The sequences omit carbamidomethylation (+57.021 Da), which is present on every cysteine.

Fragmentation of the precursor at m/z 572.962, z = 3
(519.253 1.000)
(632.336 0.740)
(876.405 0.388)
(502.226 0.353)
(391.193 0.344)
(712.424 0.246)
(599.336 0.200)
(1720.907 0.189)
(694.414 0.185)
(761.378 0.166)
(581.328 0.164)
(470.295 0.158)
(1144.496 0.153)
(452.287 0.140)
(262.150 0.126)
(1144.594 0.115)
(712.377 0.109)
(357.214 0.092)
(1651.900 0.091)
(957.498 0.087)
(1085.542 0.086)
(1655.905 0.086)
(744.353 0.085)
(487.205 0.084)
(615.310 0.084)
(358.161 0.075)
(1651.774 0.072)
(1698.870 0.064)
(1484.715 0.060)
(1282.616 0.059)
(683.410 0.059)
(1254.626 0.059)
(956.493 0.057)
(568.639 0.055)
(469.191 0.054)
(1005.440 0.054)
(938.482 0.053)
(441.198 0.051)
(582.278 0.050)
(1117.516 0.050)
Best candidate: EKVLELEDELQESR - almost certain, 99%
PTMs: none
Cleavages seen: 10 of 13
Protein: Golgin subfamily A member 3 (GOLGA3, Q08378)
Residues: 1081-1094
Order not shown by the fragments: E1-V3, S13-R14
Assignments: 262.150 = y2 | 357.214 = b3 | 358.161 = int. LED | 391.193 = y3 | 452.287 = b4-18 | 470.295 = b4 | 487.205 = int. ELED | 502.226 = y4-17 | 519.253 = y4 | 581.328 = b5-18 | 599.336 = b5 | 615.310 = y5-17 | 632.336 = y5 | 694.414 = b6-18 | 712.424 = b6 | 744.353 = y6-17 | 761.378 = y6 | 876.405 = y7 | 938.482 = b8-18 | 956.493 = b8 | 1005.440 = y8 | 1085.542 = b9

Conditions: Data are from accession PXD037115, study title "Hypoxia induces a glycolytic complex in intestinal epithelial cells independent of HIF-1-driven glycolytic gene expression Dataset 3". Species: Homo sapiens. Sample details: strain: Caco-2; material: cells. The digesting enzyme was trypsin. For these measurements the instrument was Q Exactive. Multiply charged fragments may be listed at their singly charged m/z, since the data were charge-deconvoluted.